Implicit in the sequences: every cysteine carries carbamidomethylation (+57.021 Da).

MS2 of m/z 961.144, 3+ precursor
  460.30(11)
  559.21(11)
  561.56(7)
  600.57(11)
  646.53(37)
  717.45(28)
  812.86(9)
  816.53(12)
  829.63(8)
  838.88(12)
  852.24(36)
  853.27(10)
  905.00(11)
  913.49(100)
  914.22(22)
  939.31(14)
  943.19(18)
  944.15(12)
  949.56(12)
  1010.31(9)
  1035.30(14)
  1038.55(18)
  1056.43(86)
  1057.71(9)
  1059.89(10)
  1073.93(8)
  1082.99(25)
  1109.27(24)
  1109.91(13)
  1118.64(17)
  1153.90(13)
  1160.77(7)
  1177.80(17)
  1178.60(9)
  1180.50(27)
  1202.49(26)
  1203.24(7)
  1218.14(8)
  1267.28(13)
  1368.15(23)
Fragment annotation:
* 460.30 = y4
* 559.21 = y5
* 646.53 = y6
* 717.45 = y7
* 816.53 = y8
* 829.63 = y16²⁺
* 913.49 = y18²⁺
* 1035.30 = y20²⁺
* 1056.43 = b9
* 1082.99 = b20²⁺
* 1118.64 = b21²⁺
* 1368.15 = b26²⁺
* 1038.55 = b9-H2O
* 1073.93 = b20-H2O²⁺
Proposed peptides:
#1 PVWVTETGWPASGPVWDEAVASVQNAK (prob. 90%)
Monoisotopic mass: 2880.4083 Da
Matched intensity: 52%
Backbone bonds with an ion: 9 of 26
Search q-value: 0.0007
Precursor neutral mass: 2880.410 Da
Stretches of unproven order: P1-T7, G8-W9, P10-A11, S12-A19, Q24-A26

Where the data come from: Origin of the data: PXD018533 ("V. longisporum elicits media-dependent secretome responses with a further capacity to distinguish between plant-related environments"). The sample was obtained from Verticillium longisporum. The study compares the secreted proteins (exoproteome) of the vascular plant pathogen Verticillium longisporum grown in different media, including non-plant media, pectin-rich simulated xylem medium and xylem sap extracted from Brassica napus. Pre-grown mycelium was shifted into each medium for four days, and supernatant proteins were analysed by gel-based label-free LC-MS/MS. Sample details: strain: Vl43; material: culture supernatant (exoproteome); medium: simulated xylem medium; time: 4 days in test medium after 4 days pre-culture. Protease for the digest: trypsin. Setup: LTQ Orbitrap Velos, CID. Low-resolution MS/MS; allow 0.5 m/z on fragment masses.